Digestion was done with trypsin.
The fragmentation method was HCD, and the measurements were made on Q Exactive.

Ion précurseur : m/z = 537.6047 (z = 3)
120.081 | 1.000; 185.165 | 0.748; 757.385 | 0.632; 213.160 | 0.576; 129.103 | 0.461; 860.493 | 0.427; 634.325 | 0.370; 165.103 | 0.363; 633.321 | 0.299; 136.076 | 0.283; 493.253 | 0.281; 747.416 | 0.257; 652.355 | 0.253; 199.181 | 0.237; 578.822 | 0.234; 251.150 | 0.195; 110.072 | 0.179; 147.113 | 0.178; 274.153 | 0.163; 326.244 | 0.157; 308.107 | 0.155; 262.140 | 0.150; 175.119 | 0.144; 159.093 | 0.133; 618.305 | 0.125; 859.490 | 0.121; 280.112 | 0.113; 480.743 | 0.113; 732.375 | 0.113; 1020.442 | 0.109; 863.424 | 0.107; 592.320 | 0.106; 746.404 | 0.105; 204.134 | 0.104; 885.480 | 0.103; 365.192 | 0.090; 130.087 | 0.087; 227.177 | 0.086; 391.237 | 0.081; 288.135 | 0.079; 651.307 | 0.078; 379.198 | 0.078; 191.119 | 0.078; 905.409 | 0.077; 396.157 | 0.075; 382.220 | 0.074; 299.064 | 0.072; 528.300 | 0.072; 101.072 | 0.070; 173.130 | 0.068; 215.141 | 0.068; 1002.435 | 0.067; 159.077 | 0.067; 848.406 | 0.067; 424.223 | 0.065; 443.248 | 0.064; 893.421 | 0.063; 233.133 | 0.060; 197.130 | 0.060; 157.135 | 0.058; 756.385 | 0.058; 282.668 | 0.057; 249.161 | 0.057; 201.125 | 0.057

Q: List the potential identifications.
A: FC(+57.02)FTGLKPEQVER - very likely / FC(+57.02)FTGIKPEQVER - long shot
The I/L forms fit the peaks equally well.

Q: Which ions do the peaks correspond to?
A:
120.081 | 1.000 imm. F; 185.165 | 0.748 n/a; 757.385 | 0.632 y6; 213.160 | 0.576 n/a; 129.103 | 0.461 n/a; 860.493 | 0.427 n/a; 634.325 | 0.370 n/a; 165.103 | 0.363 n/a; 633.321 | 0.299 n/a; 136.076 | 0.283 n/a; 493.253 | 0.281 n/a; 747.416 | 0.257 n/a; 652.355 | 0.253 y11^2; 199.181 | 0.237 n/a; 578.822 | 0.234 y10^2; 251.150 | 0.195 n/a; 110.072 | 0.179 n/a; 147.113 | 0.178 n/a; 274.153 | 0.163 n/a; 326.244 | 0.157 n/a; 308.107 | 0.155 b2; 262.140 | 0.150 n/a; 175.119 | 0.144 y1; 159.093 | 0.133 n/a; 618.305 | 0.125 n/a; 859.490 | 0.121 n/a; 280.112 | 0.113 a2; 480.743 | 0.113 n/a; 732.375 | 0.113 y12^2; 1020.442 | 0.109 n/a; 863.424 | 0.107 n/a; 592.320 | 0.106 n/a; 746.404 | 0.105 n/a; 204.134 | 0.104 n/a; 885.480 | 0.103 y7; 365.192 | 0.090 n/a; 130.087 | 0.087 n/a; 227.177 | 0.086 n/a; 391.237 | 0.081 n/a; 288.135 | 0.079 n/a; 651.307 | 0.078 n/a; 379.198 | 0.078 y6^2; 191.119 | 0.078 n/a; 905.409 | 0.077 n/a; 396.157 | 0.075 n/a; 382.220 | 0.074 n/a; 299.064 | 0.072 n/a; 528.300 | 0.072 y9^2; 101.072 | 0.070 imm. Q; 173.130 | 0.068 n/a; 215.141 | 0.068 n/a; 1002.435 | 0.067 n/a; 159.077 | 0.067 n/a; 848.406 | 0.067 n/a; 424.223 | 0.065 n/a; 443.248 | 0.064 y7^2; 893.421 | 0.063 n/a; 233.133 | 0.060 n/a; 197.130 | 0.060 n/a; 157.135 | 0.058 n/a; 756.385 | 0.058 n/a; 282.668 | 0.057 n/a; 249.161 | 0.057 n/a; 201.125 | 0.057 n/a